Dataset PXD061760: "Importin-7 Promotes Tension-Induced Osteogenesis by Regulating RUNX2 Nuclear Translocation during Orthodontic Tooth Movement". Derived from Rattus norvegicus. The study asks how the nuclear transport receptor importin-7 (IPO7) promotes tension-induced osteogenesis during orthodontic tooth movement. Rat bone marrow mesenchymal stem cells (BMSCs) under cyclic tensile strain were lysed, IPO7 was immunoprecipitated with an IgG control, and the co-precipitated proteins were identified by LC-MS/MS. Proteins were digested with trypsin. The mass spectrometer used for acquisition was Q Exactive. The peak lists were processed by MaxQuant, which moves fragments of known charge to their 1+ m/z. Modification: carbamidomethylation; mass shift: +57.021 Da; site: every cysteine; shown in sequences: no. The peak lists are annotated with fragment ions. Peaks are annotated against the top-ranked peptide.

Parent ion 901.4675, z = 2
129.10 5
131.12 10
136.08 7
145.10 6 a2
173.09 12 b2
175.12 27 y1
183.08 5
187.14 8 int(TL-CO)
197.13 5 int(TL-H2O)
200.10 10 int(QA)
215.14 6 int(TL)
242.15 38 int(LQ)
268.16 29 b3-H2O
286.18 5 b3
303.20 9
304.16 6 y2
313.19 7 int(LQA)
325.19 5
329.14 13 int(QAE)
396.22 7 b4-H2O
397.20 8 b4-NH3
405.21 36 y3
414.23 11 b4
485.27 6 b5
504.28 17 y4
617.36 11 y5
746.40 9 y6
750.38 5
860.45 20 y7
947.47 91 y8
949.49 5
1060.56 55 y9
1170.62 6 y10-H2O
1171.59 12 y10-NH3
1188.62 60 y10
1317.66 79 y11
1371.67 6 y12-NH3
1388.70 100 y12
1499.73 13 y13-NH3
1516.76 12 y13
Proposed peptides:
  ATLQAEQLSNELVTER | secure
Mods: none
Formula: C75H128N22O29
Monoisotopic mass: 1800.9218 Da
Error: -0.7 ppm
Share of listed intensity explained: 93%
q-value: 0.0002
From protein: Myosin-11 (Fragments) (Myh11, Q63862)
Position in protein: 1117-1132
Species: Rattus norvegicus
Residues the ladder does not order: A1-T2